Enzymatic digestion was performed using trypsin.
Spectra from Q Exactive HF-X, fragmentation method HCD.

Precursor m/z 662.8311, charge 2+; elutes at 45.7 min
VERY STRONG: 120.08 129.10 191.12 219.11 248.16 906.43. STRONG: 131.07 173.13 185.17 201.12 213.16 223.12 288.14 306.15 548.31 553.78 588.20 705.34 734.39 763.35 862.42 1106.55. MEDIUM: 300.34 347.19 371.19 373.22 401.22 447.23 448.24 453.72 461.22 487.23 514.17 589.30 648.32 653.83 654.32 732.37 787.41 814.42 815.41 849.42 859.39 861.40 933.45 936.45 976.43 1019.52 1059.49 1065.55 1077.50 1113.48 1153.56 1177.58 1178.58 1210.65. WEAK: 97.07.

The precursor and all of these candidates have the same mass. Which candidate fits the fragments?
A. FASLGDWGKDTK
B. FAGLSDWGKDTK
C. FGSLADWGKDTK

It's A: FASLGDWGKDTK.

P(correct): 0.99
Fragment ions:
120.08  imm F
129.10  y1-18
173.13  int SL-28
191.12  a2
201.12  int SL
219.11  b2
248.16  y2
288.14  b3-18
306.15  b3
401.22  b4-18
453.72  y8^2
487.23  int DWGK
548.31  y5
553.78  y10^2
589.30  y11^2
653.83  precursor-18^2
654.32  precursor-17^2
734.39  y6
849.42  y7
906.43  y8
1019.52  y9
1059.49  b10-18
1077.50  b10
1106.55  y10
1177.58  y11